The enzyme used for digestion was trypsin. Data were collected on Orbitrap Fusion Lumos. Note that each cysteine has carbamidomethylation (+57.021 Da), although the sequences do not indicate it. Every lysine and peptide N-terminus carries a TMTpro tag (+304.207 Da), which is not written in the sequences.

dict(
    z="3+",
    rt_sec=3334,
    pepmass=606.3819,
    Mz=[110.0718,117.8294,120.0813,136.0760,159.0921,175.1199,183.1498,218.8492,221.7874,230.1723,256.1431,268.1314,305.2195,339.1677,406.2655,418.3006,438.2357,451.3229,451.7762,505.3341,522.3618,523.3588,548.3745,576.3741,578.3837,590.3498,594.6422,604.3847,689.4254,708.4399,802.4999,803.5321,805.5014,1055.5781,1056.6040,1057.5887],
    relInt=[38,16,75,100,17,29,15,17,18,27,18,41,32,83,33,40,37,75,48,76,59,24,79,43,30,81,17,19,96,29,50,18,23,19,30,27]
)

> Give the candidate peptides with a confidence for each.
1. LGDVILPPWAK 99%

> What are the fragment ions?
immonium W = 159.0921 | b1+ = 418.3006 | y1+ = 451.3229 | y5++ = 451.7762 | y2-NH3+ = 505.3341 | y2+ = 522.3618 | b3+ = 590.3498 | b4+ = 689.4254 | y3+ = 708.4399 | b5+ = 802.4999 | y4+ = 805.5014

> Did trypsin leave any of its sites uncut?
Missed cleavages: none.

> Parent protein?
WD repeat and FYVE domain-containing protein 3 (Wdfy3, Q6VNB8), residues 2856 to 2866.

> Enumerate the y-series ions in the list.
y1, y2, y3, y4 and y5.

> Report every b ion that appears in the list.
b1, b3, b4 and b5.